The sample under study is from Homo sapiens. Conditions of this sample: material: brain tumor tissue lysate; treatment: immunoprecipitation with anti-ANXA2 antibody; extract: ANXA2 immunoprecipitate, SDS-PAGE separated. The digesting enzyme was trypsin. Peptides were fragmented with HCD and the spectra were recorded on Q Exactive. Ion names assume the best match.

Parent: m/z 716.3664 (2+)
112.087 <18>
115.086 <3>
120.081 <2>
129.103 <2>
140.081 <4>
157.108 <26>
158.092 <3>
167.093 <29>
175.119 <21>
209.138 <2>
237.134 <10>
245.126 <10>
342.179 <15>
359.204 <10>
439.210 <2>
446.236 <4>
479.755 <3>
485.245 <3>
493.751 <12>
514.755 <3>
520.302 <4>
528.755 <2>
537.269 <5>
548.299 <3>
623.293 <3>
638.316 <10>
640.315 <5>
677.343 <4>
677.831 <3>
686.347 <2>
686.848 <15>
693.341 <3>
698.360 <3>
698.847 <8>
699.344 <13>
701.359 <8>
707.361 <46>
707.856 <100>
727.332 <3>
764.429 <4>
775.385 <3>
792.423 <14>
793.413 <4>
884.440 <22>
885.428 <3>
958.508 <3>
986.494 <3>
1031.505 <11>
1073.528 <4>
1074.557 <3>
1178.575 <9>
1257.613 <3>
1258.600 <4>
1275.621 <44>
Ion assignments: R-NH3 immonium (112.087), F immonium (120.081), y_1-H2O+ (157.108), y_1-NH3+ (158.092), y_1+ (175.119), b_2-NH3+ (237.134), y_2-NH3+ (245.126), y_3-NH3+ (342.179), y_3+ (359.204), PFH(cam) internal (439.210), y_4+ (446.236), b_7-NH3++ (485.245), b_7++ (493.751), a_4+ (520.302), b_8-NH3++ (528.755), b_8++ (537.269), b_4+ (548.299), y_5-NH3+ (623.293), y_10++ (638.316), y_5+ (640.315), precursor-H2O++ (707.361), precursor-NH3++ (707.856), a_6+ (764.429), b_6-NH3+ (775.385), b_6+ (792.423), y_7+ (884.440), a_7+ (958.508), b_7+ (986.494), y_8+ (1031.505), b_8+ (1073.528), y_9+ (1178.575), b_10+ (1257.613), y_10-NH3+ (1258.600), y_10+ (1275.621)
Hits:
1. RPFFPFH(cam)SPSR, probability 0.90
Modified residues: carbamidomethylation on H7; Chemical formula: C68H94N20O15; Monoisotopic mass: 1430.7208 Da; Precursor mass error: -1.7 ppm; Share of listed intensity explained: 79%; Bond coverage: 8 of 10; Protein match: Alpha-crystallin B chain (CRYAB, P02511); Organism: Homo sapiens; Measured neutral mass: 1430.718 Da; Order not shown by the fragments: P5-F6, P9-S10